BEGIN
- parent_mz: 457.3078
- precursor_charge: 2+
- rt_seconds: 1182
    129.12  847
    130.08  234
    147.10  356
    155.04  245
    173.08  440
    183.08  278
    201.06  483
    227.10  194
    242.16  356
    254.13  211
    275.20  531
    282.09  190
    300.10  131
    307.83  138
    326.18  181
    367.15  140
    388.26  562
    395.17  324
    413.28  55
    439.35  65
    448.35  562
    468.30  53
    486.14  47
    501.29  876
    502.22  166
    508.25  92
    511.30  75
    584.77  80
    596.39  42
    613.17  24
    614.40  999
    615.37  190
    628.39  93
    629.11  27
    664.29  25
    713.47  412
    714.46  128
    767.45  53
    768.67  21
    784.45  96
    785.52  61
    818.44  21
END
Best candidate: ISVLIGIAK
Reliability: secure
Elemental formula: C43H80N10O11; Matched intensity: 69%; Backbone bonds with an ion: 5 of 8; Species: Mus musculus; Order taken from the database: I1-S2, G6-A8
Ions assigned: y1-18 129.12, y1 147.10, a2 173.08, b2-18 183.08, b2 201.06, b3-18 282.09, b3 300.10, y6^2+ 307.83, y4 388.26, b4 413.28, precursor-18^2+ 448.35, y5 501.29, y5 13C 502.22, b5-18 508.25, y6-18 596.39, y6 614.40, y6 13C 615.37, y7 713.47, y7 13C 714.46, b8 767.45

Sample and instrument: Proteins were subjected to digestion with trypsin. These are HCD spectra acquired on Orbitrap Fusion. Low-resolution MS/MS; allow 0.5 m/z on fragment masses.